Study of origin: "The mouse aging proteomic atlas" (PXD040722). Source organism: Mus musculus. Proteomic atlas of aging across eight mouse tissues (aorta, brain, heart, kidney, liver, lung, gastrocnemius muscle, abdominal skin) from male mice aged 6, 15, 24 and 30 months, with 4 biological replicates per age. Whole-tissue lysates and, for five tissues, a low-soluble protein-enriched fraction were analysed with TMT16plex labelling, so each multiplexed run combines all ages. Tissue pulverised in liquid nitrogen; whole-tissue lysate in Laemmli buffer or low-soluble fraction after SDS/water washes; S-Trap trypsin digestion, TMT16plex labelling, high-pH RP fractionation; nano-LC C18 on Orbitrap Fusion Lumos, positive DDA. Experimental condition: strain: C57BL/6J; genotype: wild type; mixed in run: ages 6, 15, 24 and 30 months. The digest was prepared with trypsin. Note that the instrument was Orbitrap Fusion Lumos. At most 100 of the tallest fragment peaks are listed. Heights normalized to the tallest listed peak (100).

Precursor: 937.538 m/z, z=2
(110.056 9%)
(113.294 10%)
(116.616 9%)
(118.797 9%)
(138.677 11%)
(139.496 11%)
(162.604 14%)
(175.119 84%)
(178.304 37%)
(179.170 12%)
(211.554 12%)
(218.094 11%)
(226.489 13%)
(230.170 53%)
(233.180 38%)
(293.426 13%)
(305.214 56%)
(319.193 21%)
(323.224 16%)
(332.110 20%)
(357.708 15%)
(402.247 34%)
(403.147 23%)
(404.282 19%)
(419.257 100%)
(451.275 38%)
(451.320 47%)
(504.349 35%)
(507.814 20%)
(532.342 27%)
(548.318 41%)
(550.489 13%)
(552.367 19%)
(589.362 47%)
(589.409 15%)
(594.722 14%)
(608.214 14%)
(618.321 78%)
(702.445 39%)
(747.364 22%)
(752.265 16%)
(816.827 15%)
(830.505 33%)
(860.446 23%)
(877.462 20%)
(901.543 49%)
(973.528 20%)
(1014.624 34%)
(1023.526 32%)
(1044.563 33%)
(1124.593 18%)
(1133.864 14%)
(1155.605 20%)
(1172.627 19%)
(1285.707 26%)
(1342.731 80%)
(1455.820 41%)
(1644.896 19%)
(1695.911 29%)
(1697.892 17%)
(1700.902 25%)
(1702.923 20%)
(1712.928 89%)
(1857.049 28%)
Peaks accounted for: 175.119 = y1; 402.247 = y3; 618.321 = y5; 747.364 = y6; 860.446 = y7; 973.528 = y8; 1044.563 = y9; 1172.627 = y10; 1285.707 = y11; 1342.731 = y12; 1455.820 = y13; 419.257 = b1; 532.342 = b2; 589.362 = b3; 702.445 = b4; 830.505 = b5; 901.543 = b6; 1014.624 = b7; 1155.605 = y10-NH3; 504.349 = a2; 305.214 = whole tag
Top hit: [TMTpro]-NLGLQALLESEQVR
Assignment confidence: 0.99
Other possibilities: none
Share of listed intensity explained: 49%
Bonds covered: 11 of 13
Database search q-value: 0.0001
Source protein: A-kinase anchor protein 9 (Akap9, Q70FJ1)
Species: Mus musculus
Measured neutral mass: 1873.061 Da
Order taken from the database: S10-E11, Q12-V13